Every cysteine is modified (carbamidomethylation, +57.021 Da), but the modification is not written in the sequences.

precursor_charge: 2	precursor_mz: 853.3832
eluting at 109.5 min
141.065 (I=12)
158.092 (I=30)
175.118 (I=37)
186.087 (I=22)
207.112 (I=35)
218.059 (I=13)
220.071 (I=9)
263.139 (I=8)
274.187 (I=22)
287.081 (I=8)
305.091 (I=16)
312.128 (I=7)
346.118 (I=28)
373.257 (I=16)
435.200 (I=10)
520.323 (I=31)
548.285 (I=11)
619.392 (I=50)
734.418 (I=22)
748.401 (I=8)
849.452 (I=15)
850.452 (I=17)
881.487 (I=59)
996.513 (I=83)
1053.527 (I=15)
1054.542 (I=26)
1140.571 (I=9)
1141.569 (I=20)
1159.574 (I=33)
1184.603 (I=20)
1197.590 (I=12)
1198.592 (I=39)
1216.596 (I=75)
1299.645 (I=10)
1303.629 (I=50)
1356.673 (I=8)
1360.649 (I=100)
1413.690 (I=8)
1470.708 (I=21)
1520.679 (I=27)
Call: NACGSGYDFDVFVVR
Est. probability: 99%
Mods: only the fixed ones | Molecular formula: C75H108N20O24S | Theoretical neutral mass: 1704.7566 Da | Matched intensity: 75% | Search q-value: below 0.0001 | Organism: Homo sapiens | Residues whose order the peaks leave open: N1-A2
Interpreted peaks:
  158.092 a2
  175.118 y1
  186.087 b2
  218.059 int CG
  274.187 y2
  287.081 int CGS-H2O
  305.091 int CGS
  346.118 b3
  373.257 y3
  520.323 y4
  619.392 y5
  734.418 y6
  881.487 y7
  996.513 y8
  1141.569 y9-H2O
  1159.574 y9
  1198.592 y10-H2O
  1216.596 y10
  1303.629 y11
  1360.649 y12
  1520.679 y13
Another precursor seems to contribute: SFGGGTGSGFTSLLMER (2+, m/z 852.40): y3 435.200, y4 548.285, y6 748.401, y7 849.452, y10 1140.571, y11 1197.590

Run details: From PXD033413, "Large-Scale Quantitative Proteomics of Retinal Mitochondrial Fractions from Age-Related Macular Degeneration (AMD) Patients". Sample source (organism): Homo sapiens. The sample: material: retinal pigment epithelium, organelle-enriched fraction; clinical group: no AMD (Minnesota Grading System stage 1). Digestion protease: trypsin. The instrument was Orbitrap Fusion Lumos.